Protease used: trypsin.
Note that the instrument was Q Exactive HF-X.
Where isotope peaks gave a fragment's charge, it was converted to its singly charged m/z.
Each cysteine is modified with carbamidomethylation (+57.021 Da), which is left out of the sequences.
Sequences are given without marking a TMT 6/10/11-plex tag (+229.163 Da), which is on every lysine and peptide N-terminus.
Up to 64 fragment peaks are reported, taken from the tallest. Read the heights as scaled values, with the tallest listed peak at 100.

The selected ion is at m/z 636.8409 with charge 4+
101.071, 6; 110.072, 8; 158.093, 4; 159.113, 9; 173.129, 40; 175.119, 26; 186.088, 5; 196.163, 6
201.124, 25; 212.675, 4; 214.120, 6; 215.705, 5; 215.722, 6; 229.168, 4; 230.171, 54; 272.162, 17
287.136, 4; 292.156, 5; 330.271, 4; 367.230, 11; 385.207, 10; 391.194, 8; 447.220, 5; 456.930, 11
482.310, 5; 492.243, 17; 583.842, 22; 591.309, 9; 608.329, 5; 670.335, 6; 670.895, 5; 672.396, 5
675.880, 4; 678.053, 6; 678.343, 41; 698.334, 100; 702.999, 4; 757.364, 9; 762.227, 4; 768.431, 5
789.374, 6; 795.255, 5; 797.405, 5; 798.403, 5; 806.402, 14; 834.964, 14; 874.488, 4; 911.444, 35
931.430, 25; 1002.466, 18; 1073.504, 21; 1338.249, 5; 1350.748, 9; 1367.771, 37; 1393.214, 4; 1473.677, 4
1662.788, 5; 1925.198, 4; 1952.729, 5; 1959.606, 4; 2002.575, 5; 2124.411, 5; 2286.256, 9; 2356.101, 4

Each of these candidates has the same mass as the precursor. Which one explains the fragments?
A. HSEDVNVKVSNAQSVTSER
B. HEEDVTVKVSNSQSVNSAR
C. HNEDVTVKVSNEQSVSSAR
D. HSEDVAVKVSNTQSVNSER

HSEDVNVKVSNAQSVTSER, listed as A. b and y ions matched in the spectrum: 13 for A, 2 for B, 2 for C and 7 for D.

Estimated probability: 99%
Annotation:
imm(Q): 101.071
imm(H): 110.072
y1-17: 158.093
internal-VT-28: 173.129
y1: 175.119
internal-NA: 186.088
internal-VT: 201.124
internal-VN: 214.120
tag ion: 230.171
y2-17: 287.136
b3^2+: 292.156
b1: 367.230
y3: 391.194
b6-18^2+: 447.220
y4: 492.243
y5: 591.309
a4: 670.335
b8-17^2+: 675.880
y6: 678.343
b4: 698.334
b10-18^2+: 768.431
y7-17: 789.374
b5: 797.405
y7: 806.402
y14^2+: 874.488
b6: 911.444
b8-17: 1350.748
b8: 1367.771